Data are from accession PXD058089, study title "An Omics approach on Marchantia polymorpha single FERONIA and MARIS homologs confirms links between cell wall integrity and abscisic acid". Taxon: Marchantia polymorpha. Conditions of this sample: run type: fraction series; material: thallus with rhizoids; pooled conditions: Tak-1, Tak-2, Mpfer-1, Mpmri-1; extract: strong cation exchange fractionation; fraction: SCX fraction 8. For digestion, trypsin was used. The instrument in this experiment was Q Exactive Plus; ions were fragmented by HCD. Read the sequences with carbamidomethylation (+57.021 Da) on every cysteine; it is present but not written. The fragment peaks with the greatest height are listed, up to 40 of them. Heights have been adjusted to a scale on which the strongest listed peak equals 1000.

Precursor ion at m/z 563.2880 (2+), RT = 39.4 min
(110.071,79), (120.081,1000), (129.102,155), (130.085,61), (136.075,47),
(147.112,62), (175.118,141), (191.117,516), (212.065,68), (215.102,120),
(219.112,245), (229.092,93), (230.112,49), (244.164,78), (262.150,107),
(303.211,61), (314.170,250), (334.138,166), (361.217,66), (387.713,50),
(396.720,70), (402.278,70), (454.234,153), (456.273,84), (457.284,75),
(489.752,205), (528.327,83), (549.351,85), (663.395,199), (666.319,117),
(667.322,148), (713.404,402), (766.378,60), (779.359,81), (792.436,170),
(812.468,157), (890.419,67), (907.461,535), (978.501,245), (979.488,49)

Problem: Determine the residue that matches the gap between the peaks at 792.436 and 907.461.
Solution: The match is aspartate (D): gap 115.025, residue mass 115.027.

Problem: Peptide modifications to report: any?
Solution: No reportable modification.

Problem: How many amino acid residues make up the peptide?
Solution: A total of 9 residues.

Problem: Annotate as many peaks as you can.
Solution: [(120.081, "Imm-F"), (129.102, "y1-H2O"), (130.085, "y1-NH3"), (147.112, "y1"), (191.117, "a2"), (219.112, "b2"), (303.211, "y2"), (334.138, "b3"), (387.713, "y6-H2O²⁺"), (396.720, "y6²⁺"), (402.278, "y3"), (454.234, "y7²⁺"), (489.752, "y8²⁺"), (549.351, "y4"), (663.395, "y5"), (792.436, "y6"), (907.461, "y7"), (978.501, "y8")]

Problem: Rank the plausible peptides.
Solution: FADENFVRK
ID confidence: high, 99%

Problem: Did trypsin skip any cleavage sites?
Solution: 1 left uncut: after R8.

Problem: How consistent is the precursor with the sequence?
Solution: The error is 0.0 ppm relative to the theoretical m/z of 563.2880.

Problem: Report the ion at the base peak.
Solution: It is Imm-F at m/z 120.081: the immonium ion of phenylalanine.

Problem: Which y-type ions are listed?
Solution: y1, y2, y3, y4, y5, y6, y7 and y8.